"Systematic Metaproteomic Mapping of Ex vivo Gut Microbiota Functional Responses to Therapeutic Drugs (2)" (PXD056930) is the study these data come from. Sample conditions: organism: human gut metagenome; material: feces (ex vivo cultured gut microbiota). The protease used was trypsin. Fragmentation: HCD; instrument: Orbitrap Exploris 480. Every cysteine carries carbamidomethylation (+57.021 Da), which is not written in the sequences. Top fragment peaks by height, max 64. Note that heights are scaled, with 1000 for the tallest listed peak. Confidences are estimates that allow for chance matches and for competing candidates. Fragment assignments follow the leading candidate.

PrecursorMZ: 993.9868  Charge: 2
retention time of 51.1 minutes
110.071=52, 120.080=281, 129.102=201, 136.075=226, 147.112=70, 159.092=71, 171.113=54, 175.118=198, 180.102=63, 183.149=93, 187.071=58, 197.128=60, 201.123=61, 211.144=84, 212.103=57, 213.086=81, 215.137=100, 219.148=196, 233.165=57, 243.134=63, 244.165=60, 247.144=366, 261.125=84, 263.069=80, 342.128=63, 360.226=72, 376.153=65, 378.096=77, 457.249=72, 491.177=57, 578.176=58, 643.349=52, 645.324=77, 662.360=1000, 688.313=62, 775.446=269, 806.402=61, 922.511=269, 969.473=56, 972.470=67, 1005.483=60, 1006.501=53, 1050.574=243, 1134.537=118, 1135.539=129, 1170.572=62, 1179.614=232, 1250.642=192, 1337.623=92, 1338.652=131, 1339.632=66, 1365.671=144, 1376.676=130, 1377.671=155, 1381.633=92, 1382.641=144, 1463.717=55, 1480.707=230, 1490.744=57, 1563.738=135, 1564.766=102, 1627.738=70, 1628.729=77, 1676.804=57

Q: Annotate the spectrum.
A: y1 = 175.118, y5 = 662.360, y6 = 775.446, y7 = 922.511, y8 = 1050.574, y9 = 1179.614, y10 = 1250.642, y11 = 1365.671, y12 = 1480.707, y13 = 1627.738, b2 = 247.144, b3 = 360.226, y13-CH4SO = 1563.738, a2 = 219.148, int(LP-CO) = 183.149, int(DA) = 187.071, int(LP) = 211.144, int(PN) = 212.103, int(IM[Oxidation]) = 261.125, int(M[Oxidation]D) = 263.069, int(IM[Oxidation]D) = 376.153, int(M[Oxidation]DD) = 378.096, int(IM[Oxidation]DD) = 491.177, imm(F) = 120.080, imm(Y) = 136.075, y13 iso1 = 1628.729

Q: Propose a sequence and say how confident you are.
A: VFIM[Oxidation]DDAEQFLPNYLR (99%)

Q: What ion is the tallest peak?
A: That's y5 at m/z 662.360, in other words the last 5 residues (PNYLR), charge 1+.

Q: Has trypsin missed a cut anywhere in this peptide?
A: None were missed.

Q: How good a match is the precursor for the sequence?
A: m/z (calc) = 993.9851; error = +1.7 ppm.

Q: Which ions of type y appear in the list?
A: y1, y5, y6, y7, y8, y9, y10, y11, y12 and y13.